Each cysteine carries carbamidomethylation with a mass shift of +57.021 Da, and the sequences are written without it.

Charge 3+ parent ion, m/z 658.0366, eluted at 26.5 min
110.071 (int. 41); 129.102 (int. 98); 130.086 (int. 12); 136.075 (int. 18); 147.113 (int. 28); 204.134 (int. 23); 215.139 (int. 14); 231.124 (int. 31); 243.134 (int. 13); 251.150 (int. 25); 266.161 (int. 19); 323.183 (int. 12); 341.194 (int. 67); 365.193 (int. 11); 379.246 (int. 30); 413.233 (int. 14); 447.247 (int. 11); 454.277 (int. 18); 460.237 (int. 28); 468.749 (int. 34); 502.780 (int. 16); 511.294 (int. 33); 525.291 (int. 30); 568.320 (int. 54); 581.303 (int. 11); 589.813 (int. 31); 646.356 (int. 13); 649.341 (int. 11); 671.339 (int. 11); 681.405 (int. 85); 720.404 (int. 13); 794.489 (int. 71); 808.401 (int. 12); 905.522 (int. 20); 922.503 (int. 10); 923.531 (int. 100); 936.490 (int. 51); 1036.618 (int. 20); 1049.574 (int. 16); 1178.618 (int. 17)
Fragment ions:
- 110.071: H immonium
- 129.102: y1-H2O
- 130.086: y1-NH3
- 147.113: y1
- 204.134: y2
- 215.139: internal-IE-CO
- 243.134: internal-IE
- 251.150: internal-HL
- 266.161: b2
- 323.183: y3-H2O
- 341.194: y3
- 365.193: internal-NIH
- 379.246: b3
- 454.277: y4
- 460.237: b8-NH3++
- 468.749: b8++
- 525.291: b9++
- 568.320: y5
- 581.303: b10-NH3++
- 589.813: b10++
- 646.356: b11++
- 681.405: y6
- 794.489: y7
- 905.522: y8-H2O
- 922.503: y16++
- 923.531: y8
- 936.490: b8
- 1036.618: y9
- 1049.574: b9
- 1178.618: b10
First choice: KHLKADDQIEIINIHGK
Confidence: 99%
Error: -1.1 ppm; Share of listed intensity explained: 86%; Neutral mass: 1971.088 Da; Order taken from the database: K4-Q8

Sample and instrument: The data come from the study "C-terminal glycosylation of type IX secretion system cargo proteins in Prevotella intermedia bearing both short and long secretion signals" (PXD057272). The analysed material came from Prevotella intermedia ATCC 25611 = DSM 20706. The digest was prepared with trypsin. The instrument was Orbitrap Fusion Lumos.